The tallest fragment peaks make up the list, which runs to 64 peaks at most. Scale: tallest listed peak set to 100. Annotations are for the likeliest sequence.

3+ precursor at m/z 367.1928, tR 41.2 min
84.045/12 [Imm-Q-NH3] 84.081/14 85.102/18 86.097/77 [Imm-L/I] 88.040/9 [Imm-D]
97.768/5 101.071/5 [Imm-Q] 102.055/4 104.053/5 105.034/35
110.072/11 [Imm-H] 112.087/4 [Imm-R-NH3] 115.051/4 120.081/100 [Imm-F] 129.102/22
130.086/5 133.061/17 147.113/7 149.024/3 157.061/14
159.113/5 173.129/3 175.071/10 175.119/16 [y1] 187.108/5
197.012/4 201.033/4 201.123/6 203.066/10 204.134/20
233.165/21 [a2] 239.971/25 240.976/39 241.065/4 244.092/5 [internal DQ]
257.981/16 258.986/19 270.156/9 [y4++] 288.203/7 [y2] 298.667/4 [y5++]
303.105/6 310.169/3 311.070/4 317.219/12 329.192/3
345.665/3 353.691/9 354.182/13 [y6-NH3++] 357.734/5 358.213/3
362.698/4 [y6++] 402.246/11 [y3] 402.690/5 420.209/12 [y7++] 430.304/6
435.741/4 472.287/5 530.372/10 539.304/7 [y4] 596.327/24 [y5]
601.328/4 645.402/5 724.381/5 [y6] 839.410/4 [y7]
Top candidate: FIDQGHNLR
Chance of being right: 99%
Could also be: nothing close
Formula: C48H74N16O14
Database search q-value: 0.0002
Precursor neutral mass: 1098.557 Da
Residues whose order the peaks leave open: F1-I2

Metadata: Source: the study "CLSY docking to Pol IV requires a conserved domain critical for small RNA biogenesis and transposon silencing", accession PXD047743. Sample species: Arabidopsis thaliana. Experimental condition: material: flowers, immunoprecipitated. Proteins were cut into peptides with trypsin. Acquisition instrument: Q Exactive.